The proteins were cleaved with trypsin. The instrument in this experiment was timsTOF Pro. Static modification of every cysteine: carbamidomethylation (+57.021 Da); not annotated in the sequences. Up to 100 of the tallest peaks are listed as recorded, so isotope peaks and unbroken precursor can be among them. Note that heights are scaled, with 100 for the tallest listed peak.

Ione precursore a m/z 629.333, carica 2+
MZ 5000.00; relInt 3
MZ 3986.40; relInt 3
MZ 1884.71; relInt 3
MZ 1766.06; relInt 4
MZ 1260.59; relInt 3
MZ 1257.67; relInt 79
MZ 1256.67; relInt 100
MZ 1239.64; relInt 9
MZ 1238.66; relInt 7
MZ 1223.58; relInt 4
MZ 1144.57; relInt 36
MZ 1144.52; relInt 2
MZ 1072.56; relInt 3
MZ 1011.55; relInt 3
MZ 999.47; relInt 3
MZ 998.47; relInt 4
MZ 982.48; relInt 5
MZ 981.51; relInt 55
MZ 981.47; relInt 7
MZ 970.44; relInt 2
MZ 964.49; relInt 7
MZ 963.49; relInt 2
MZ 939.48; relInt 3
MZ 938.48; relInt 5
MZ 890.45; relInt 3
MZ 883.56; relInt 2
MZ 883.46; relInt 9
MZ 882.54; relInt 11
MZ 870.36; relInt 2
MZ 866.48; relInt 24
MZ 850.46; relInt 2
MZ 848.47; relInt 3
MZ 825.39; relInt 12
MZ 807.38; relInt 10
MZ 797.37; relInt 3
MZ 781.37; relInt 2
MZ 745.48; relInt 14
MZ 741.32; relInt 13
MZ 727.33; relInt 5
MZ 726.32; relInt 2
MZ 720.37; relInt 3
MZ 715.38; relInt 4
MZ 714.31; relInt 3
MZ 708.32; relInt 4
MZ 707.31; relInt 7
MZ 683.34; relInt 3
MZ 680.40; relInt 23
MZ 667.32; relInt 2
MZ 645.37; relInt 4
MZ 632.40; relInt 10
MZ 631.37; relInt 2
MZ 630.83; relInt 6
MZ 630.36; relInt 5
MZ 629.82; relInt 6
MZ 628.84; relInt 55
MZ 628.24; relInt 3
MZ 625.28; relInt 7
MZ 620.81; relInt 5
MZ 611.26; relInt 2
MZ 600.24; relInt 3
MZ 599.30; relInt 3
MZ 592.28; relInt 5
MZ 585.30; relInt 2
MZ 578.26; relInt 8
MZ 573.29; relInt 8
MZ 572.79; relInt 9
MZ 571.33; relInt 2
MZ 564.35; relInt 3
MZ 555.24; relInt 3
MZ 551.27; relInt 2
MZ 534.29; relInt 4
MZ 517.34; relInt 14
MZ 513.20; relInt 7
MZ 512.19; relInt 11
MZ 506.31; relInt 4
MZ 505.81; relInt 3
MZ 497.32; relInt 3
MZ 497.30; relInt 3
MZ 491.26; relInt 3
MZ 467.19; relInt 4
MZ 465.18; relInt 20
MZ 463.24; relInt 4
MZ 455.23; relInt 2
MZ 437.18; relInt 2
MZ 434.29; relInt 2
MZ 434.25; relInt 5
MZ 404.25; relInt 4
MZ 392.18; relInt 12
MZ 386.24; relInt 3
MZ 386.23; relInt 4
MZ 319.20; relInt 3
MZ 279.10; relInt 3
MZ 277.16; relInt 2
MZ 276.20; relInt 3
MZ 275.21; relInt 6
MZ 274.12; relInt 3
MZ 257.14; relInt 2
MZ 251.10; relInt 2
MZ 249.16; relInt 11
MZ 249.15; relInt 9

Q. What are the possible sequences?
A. IYDWYIEKK
Match confidence: 99%
Alternative assignments: none

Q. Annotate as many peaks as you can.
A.
981.51	y7+
1144.57	y8+
866.48	y6+
680.40	y5+
465.18	internal YDW
517.34	y4+
392.18	b3+
249.16	a2+
572.79	y8++
573.29	y8++ M+1
578.26	b4+
275.21	y2+
592.28	internal WYIE
404.25	y3+
534.29	internal YIEK
386.24	y3-H2O+
628.24	internal YDWY
848.47	y6-H2O+
277.16	b2+
963.49	y7-H2O+
Probably co-isolated: DMQHLTVLTAK, 2+, precursor 628.84. Ions: b4+ 512.19, b5+ 625.28, y6+ 632.40, b6+ 726.32, y7+ 745.48, b7+ 825.39, b8+ 938.48